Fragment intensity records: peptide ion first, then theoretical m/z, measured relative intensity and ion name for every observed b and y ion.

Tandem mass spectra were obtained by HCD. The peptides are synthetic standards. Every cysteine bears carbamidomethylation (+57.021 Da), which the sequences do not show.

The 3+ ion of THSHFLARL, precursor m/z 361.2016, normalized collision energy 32
132.102|10% (y1)
232.106|8% (b4++)
239.114|26% (b2)
326.146|20% (b3)
359.240|100% (y3)
378.729|9% (y6++)
422.245|6% (y7++)
463.205|13% (b4)
472.324|86% (y4)
619.393|47% (y5)
756.452|5% (y6)
843.484|7% (y7)

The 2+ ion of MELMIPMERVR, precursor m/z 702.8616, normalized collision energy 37
175.119|78% (y1)
261.090|85% (b2)
274.187|5% (y2)
374.174|100% (b3)
394.216|30% (y6++)
430.288|5% (y3)
450.758|3% (y7++)
505.215|6% (b4)
572.820|20% (y9++)
787.424|64% (y6)
900.508|12% (y7)
1031.549|11% (y8)

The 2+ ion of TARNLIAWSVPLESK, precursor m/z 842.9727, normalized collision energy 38
147.113|51% (y1)
234.145|64% (y2)
329.193|12% (b3)
363.187|28% (y3)
556.320|9% (b5)
573.324|100% (y5)
669.404|8% (b6)
740.441|45% (b7)
926.521|12% (b8)
1013.553|61% (b9)
1112.621|51% (b10)

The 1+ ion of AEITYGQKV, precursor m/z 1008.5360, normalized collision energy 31
201.087|55% (b2)
246.181|66% (y2)
314.171|48% (b3)
374.240|22% (y3)
415.219|77% (b4)
431.261|100% (y4)
578.282|27% (b5)
594.325|83% (y5)
635.304|25% (b6)
695.372|84% (y6)
763.362|22% (b7)
808.456|39% (y7)
891.457|10% (b8)
937.499|8% (y8)

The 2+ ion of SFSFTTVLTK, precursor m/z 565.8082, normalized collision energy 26
147.113|3% (y1)
235.108|48% (b2)
248.160|5% (y2)
322.140|17% (b3)
361.245|5% (y3)
405.242|1% (y7++)
448.758|2% (y8++)
460.313|2% (y4)
469.208|3% (b4)
522.292|4% (y9++)
561.361|9% (y5)
570.256|1% (b5)
662.408|56% (y6)
809.477|26% (y7)
883.456|1% (b8)
896.509|100% (y8)
1043.577|1% (y9)

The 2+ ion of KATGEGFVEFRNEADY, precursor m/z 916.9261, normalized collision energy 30
182.081|11% (y1)
200.139|27% (b2)
297.108|9% (y2)
301.187|17% (b3)
358.208|5% (b4)
487.251|26% (b5)
544.273|5% (b6)
611.814|4% (b11++)
668.836|7% (b12++)
691.341|17% (b7)
733.357|24% (b13++)
767.332|16% (y6)
768.876|22% (b14++)
790.409|16% (b8)
826.389|100% (b15++)
914.400|46% (y7)
919.452|16% (b9)
1043.443|36% (y8)
1066.520|3% (b10)
1142.511|33% (y9)
1222.621|3% (b11)
1289.580|10% (y10)
1346.601|33% (y11)
1475.644|4% (y12)
1532.665|6% (y13)

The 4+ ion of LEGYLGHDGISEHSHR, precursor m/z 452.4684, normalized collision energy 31
175.119|28% (y1)
243.134|27% (b2)
268.638|21% (y4++)
312.178|11% (y2)
333.159|3% (y5++)
376.675|10% (y6++)
392.183|27% (y10+++)
399.210|37% (y3)
411.190|29% (y11+++)
443.209|6% (b8++)
448.885|44% (y12+++)
461.728|15% (y8++)
503.239|12% (y13+++)
519.242|28% (y9++)
522.247|73% (y14+++)
528.261|6% (b10++)
536.269|26% (y4)
565.261|19% (y15+++)
587.771|42% (y10++)
616.282|100% (y11++)
665.311|10% (y5)
672.824|50% (y12++)
752.343|25% (y6)
754.355|7% (y13++)
782.866|5% (y14++)
922.449|14% (y8)
1037.476|10% (y9)

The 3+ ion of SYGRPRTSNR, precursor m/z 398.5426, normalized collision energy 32
175.119|100% (y1)
251.103|15% (b2)
359.193|14% (b6++)
365.701|77% (y6++)
472.263|26% (y8++)
477.242|42% (y4)
510.254|48% (b9++)
553.794|18% (y9++)

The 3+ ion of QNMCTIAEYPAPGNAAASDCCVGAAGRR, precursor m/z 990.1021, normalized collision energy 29
175.119|4% (y1)
243.109|4% (b2)
374.149|2% (b3)
503.737|7% (y9++)
604.767|2% (y11++)
640.285|4% (y12++)
675.804|3% (y13++)
711.322|3% (y14++)
796.854|2% (y16++)
819.349|2% (b7)
845.381|23% (y17++)
880.899|4% (y18++)
929.426|100% (y19++)
1006.467|13% (y9)
1010.957|37% (y20++)
1075.479|25% (y21++)
1110.997|20% (y22++)
1433.619|2% (b13)